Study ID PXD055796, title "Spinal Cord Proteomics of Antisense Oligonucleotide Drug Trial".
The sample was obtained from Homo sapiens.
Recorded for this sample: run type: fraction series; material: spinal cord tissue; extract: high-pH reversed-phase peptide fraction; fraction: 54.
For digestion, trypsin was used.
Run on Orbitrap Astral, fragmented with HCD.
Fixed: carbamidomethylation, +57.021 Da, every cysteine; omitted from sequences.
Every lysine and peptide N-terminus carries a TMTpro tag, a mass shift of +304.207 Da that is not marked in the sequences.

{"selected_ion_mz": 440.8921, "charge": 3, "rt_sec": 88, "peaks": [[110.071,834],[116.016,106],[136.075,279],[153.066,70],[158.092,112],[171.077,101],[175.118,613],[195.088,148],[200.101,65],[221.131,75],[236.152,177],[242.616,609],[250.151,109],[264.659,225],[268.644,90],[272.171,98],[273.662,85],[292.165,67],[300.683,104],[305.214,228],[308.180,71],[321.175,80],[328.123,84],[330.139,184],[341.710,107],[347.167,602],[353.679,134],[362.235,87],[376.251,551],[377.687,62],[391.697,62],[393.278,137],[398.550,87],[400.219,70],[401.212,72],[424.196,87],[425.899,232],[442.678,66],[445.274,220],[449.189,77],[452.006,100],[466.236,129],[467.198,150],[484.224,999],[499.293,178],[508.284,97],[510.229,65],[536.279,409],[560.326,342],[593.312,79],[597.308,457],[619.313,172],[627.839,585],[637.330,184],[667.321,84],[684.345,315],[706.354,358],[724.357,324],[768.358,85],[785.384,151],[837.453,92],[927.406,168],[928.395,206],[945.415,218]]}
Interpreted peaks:
m/z 175.118: y1
m/z 347.167: y3
m/z 484.224: y4
m/z 242.616: y4 2+
m/z 597.308: y5
m/z 684.345: y6
m/z 785.384: y7
m/z 945.415: y8
m/z 376.251: b1
m/z 536.279: b2
m/z 637.330: b3
m/z 724.357: b4
m/z 837.453: b5
m/z 158.092: y1-NH3
m/z 330.139: y3-NH3
m/z 467.198: y4-NH3
m/z 667.321: y6-NH3
m/z 768.358: y7-NH3
m/z 927.406: y8-H2O
m/z 928.395: y8-NH3
m/z 619.313: b3-H2O
m/z 706.354: b4-H2O
m/z 508.284: a2
m/z 195.088: internal HG
m/z 110.071: immonium H
m/z 305.214: intact tag
Proposed peptide: ACTSIHGDR, almost certain, 99%
Modified residues: only the fixed ones | Monoisotopic mass: 1319.6577 Da | Mass error: -2.4 ppm | Intensity explained: 63% | Cleavages seen: 7 of 8 | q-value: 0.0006 | Termini: one end was not made by the enzyme | Order not fixed by the main ion series: G7-D8